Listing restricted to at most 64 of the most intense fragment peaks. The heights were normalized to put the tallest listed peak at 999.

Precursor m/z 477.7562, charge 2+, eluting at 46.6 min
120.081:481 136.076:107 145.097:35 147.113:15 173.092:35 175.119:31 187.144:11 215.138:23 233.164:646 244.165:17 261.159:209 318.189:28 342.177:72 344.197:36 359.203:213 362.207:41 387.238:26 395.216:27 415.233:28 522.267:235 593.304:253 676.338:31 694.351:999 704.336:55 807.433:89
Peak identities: y_1 +R = 175.119 | y_3 +PS = 359.203 | y_4 +Y = 522.267 | y_5 +A = 593.304 | y_6 +T = 694.351 | y_7 +L = 807.433 | b_2 +FL = 261.159 | b_3 +T = 362.207 | y_3-NH3 = 342.177 | y_6-H2O = 676.338 | y_7-H2O(2+) = 395.216 | b_3-H2O = 344.197 | b_4-H2O = 415.233 | a_2 = 233.164 | internal-TA-CO = 145.097 | internal-TA = 173.092 | internal-LT-CO = 187.144 | internal-LT = 215.138 | immonium F = 120.081 | immonium Y = 136.076
Proposed peptide: FLTAYPSR - high, 99%
Formula: C45H67N11O12
Calculated mass: 953.4971 Da
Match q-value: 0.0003
Source protein: Uncharacterized protein (POCTA_138.1.T0150358, A0A8S1SXG9)
Neutral mass: 953.498 Da

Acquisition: Sample from Paramecium triaurelia. Conditions of this sample: strain: 51; material: whole cells; time: about 1.5 h before onset of autogamy; extract: anti-FLAG immunoprecipitation. Enzymatic digestion was performed using trypsin. Instrument: LTQ Orbitrap Elite.